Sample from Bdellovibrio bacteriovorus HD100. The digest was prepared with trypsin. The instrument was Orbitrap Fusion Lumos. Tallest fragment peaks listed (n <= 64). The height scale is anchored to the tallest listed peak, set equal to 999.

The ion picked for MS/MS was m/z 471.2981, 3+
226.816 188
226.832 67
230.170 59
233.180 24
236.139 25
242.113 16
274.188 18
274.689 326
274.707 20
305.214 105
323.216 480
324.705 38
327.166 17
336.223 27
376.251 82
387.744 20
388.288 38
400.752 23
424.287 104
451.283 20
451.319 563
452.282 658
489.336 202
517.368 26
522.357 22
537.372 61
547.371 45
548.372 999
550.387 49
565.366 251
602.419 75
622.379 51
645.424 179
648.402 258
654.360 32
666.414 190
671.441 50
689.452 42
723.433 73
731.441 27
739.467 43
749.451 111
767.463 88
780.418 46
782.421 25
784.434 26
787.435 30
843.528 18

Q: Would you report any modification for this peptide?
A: Yes - a TMTpro tag on the N-terminus and a TMTpro tag on K7.

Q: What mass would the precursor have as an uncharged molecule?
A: From (m/z − 1.00728) × 3 we get 1410.872 Da.

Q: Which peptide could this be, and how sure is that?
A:
#1 [TMTpro]-FITTPPK[TMTpro] (0.95)

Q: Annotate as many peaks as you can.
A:
- y2++, 274.689
- tag ion, 305.214
- y3++, 323.216
- a1, 424.287
- y1, 451.319
- b1, 452.282
- a2, 537.372
- y2, 548.372
- b2, 565.366
- y3, 645.424
- b3-H2O, 648.402
- b3, 666.414
- a4, 739.467
- b4-H2O, 749.451
- b4, 767.463